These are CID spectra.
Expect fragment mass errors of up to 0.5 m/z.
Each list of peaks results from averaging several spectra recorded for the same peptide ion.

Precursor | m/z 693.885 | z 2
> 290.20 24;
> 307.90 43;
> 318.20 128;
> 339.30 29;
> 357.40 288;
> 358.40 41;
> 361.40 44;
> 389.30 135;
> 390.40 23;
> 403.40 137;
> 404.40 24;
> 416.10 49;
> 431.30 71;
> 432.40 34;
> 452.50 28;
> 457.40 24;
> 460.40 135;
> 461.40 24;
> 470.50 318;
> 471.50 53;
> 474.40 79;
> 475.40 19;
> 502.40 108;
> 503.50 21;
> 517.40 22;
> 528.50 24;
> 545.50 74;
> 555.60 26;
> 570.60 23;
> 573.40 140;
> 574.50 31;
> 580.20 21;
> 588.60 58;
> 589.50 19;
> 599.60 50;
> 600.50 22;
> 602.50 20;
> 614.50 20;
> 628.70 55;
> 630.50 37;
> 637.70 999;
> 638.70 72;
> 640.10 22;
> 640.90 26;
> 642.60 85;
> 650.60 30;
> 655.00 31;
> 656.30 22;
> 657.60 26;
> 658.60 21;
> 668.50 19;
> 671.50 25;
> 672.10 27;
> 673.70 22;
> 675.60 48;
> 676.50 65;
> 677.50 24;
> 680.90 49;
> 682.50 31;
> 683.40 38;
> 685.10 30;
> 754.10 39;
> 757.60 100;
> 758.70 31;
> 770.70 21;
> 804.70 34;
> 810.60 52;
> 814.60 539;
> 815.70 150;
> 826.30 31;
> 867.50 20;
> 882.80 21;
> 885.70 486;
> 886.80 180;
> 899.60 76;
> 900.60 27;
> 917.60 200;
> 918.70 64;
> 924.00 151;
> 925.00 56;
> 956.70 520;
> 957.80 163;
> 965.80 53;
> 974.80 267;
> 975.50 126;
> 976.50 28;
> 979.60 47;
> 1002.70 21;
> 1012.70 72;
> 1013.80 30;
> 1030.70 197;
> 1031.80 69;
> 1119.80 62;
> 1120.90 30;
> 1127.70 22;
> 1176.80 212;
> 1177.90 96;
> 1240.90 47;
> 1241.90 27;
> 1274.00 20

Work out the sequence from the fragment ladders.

The precursor, m/z 693.885 with charge state 2+, has neutral mass 1385.755 Da.

y series from the C-terminal end, starting value H2O + H+ (19.018):
y? 357.40: +338.38 = a gap, not read here
y? 470.50: +113.10 = L/I
y? 599.60: +129.10 = E
y? 757.60: +158.00 = possibly A + S, or G + T
y? 814.60: +57.00 = G
y? 885.70: +71.10 = A
y? 956.70: +71.00 = A
y? 1119.80: +163.10 = Y
y? 1176.80: +57.00 = G
Difference between MH+ and the last y ion: 209.96 = possibly L/I + P

In the b series, reading runs from the N-terminus and begins at a proton (1.007):
b? 431.30: +430.29 = a gap, not read here
b? 502.40: +71.10 = A
b? 573.40: +71.00 = A
b? 630.50: +57.10 = G
b? 917.60: +287.10 = possibly M + R, or T + W
b? 1030.70: +113.10 = L/I
b? 1127.70: +97.00 = P
b? 1240.90: +113.20 = L/I
From the end of the b ladder to the whole peptide (MH+, less water): 127.85 = K/Q

Combined: <gap 209.96>GYAAG<gap 158.00>ELPL(K/Q). These steps give only the mass of each gap. I and L are not distinguished.

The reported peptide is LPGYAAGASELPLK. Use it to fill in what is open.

LP weighs 210.137, for the gap of 209.96.
AS weighs 158.069, for the gap of 158.00.
The peptide's calculated mass is 1385.755 Da.

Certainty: 99%
What each peak is:
357.40,y3
358.40,y3 iso1
403.40,a4
431.30,b4
452.50,y4-H2O
470.50,y4
471.50,y4 iso1
474.40,a5
502.40,b5
503.50,b5 iso1
545.50,a6
573.40,b6
574.50,b6 iso1
599.60,y5
600.50,y5 iso1
602.50,a7
630.50,b7
637.70,y13^2
668.50,y6-H2O
683.40,b8-H2O
757.60,y7
758.70,y7 iso1
814.60,y8
815.70,y8 iso1
885.70,y9
886.80,y9 iso1
899.60,b10-H2O
900.60,b10-H2O iso1
917.60,b10
918.70,b10 iso1
956.70,y10
957.80,y10 iso1
1002.70,a11
1012.70,b11-H2O
1013.80,b11-H2O iso1
1030.70,b11
1031.80,b11 iso1
1119.80,y11
1120.90,y11 iso1
1127.70,b12
1176.80,y12
1177.90,y12 iso1
1240.90,b13
1241.90,b13 iso1